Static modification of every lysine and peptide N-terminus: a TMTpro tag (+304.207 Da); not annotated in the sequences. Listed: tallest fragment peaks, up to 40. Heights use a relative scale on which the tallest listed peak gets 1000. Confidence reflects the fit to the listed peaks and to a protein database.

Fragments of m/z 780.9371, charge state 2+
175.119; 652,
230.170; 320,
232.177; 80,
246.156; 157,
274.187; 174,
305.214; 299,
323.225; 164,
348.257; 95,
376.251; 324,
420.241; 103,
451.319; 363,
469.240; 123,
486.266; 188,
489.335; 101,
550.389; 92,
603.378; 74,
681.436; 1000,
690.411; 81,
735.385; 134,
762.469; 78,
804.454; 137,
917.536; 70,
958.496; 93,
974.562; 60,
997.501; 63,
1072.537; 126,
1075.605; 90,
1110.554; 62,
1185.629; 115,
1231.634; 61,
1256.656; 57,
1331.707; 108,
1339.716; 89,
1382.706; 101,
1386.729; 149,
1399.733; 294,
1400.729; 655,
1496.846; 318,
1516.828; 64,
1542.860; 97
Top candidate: AINSNLGTPVDR - 0.99
Formula: C60[13C]7H114N18[15N]2O22
Theoretical neutral mass: 1559.8592 Da
Cleavages seen: 9 of 11
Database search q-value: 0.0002
Protein: Uncharacterized aarF domain-containing protein kinase 5 (Adck5, Q80V03)
Protein positions: 489-500
Protein's organism: Mus musculus
Fragment assignments: 175.119 [y1] | 305.214 [tag ion] | 348.257 [a1] | 376.251 [b1] | 469.240 [y4-NH3] | 486.266 [y4] | 489.335 [b2] | 603.378 [b3] | 690.411 [b4] | 804.454 [b5] | 917.536 [b6] | 958.496 [y9] | 974.562 [b7] | 1072.537 [y10] | 1075.605 [b8] | 1185.629 [y11]

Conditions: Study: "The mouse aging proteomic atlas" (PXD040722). Species: Mus musculus. The sample: strain: C57BL/6J; genotype: wild type; mixed in run: ages 6, 15, 24 and 30 months. Protease: trypsin. MS used: Orbitrap Fusion Lumos.